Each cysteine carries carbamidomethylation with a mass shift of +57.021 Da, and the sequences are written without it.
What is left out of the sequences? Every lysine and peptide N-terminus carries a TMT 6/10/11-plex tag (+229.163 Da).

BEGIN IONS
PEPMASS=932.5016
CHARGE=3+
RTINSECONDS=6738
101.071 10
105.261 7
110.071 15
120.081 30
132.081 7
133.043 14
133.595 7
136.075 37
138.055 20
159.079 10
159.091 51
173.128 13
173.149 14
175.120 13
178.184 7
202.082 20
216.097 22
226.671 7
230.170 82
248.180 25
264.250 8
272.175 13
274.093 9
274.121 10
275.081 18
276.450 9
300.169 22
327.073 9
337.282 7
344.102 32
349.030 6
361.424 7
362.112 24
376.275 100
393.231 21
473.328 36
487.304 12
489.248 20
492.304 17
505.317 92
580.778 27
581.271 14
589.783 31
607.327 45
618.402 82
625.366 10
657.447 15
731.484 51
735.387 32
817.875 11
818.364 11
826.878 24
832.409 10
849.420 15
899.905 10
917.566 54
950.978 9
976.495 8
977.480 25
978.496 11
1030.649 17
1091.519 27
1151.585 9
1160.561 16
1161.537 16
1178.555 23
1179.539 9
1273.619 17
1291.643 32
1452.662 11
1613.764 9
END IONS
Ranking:
* YVDQNQNSICNSLLWLIEK (confidence 0.50)
* YVDQNQNSICNSLLWLLEK (confidence 0.50)
The I/L forms fit the peaks equally well.
Fragment assignments under the best match: 376.275 y1; 505.317 y2; 230.170 intact tag; 618.402 y3; 917.566 y5; 159.091 immonium W; 731.484 y4; 607.327 b3; 136.075 immonium Y; 344.102 CNS-H2O internal; 1291.643 b9; 735.387 b4; 1091.519 b7; 977.480 b6; 362.112 CNS internal; 1178.555 b8; 300.169 LW internal; 393.231 b1; 202.082 NS internal; 275.081 CN internal; 1030.649 y6; 492.304 b2; 1161.537 b8-NH3; 1160.561 b8-H2O; 849.420 b5; 133.043 immonium C(cam); 272.175 LW-CO internal; 487.304 y2-H2O; 101.071 immonium Q; 832.409 b5-NH3; 274.121 IC internal

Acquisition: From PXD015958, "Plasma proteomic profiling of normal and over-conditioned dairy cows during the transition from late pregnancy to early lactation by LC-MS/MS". The biological source of the sample is Bos taurus. Sample conditions: strain: Holstein; material: blood plasma. Digest: trypsin. What were the spectra measured on? Q Exactive Plus.